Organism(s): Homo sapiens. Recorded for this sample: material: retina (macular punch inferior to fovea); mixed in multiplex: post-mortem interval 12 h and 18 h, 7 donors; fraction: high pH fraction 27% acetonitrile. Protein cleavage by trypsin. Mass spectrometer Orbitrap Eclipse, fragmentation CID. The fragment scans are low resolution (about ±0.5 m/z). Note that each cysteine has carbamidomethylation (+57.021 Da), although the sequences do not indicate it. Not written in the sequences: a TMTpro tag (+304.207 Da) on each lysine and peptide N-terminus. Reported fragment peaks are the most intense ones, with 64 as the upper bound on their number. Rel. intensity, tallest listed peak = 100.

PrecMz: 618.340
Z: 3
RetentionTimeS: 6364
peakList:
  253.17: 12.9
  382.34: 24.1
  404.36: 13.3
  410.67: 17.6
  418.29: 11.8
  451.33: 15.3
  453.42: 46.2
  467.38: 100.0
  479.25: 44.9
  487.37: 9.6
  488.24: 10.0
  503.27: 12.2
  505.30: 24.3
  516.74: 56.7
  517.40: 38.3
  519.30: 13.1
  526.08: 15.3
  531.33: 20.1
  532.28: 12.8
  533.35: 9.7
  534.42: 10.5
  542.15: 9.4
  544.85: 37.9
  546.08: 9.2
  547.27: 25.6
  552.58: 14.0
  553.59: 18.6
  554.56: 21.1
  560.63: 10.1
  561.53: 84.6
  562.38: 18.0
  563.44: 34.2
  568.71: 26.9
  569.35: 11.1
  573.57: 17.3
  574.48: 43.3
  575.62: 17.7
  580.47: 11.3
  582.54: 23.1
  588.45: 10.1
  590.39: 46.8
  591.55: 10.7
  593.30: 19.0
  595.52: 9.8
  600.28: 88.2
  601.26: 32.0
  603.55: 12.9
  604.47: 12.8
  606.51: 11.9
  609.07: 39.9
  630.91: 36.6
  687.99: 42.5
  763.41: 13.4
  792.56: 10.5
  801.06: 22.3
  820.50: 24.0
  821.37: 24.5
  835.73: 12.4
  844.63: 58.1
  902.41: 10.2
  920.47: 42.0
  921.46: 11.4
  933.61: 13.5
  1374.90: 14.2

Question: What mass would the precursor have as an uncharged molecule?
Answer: 1851.998 Da, where the mass equals 3 times (m/z − 1.00728).

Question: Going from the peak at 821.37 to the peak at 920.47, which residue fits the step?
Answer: Difference 99.10, in line with valine (V) (residue mass 99.07).

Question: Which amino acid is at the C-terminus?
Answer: The residue is phenylalanine (F).

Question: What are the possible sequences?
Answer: VLVM(ox)GIVDLNPESF 99%

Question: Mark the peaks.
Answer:
467.38 → b6++
844.63 → b13++
516.74 → b7++
479.25 → y4+
574.48 → b8++
687.99 → b10++
920.47 → y8+
517.40 → b2+
630.91 → b9++
821.37 → y7+
382.34 → y3+ or b4++
820.50 → b5+
801.06 → b12++
593.30 → y5+
1374.90 → b10+
933.61 → b6+
763.41 → b4+
404.36 → b1+
253.17 → y2+
835.73 → b13-H2O++
921.46 → y8+ isotope
902.41 → y8-H2O+
588.45 → a3+

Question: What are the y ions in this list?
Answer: y2, y4, y5, y7 and y8.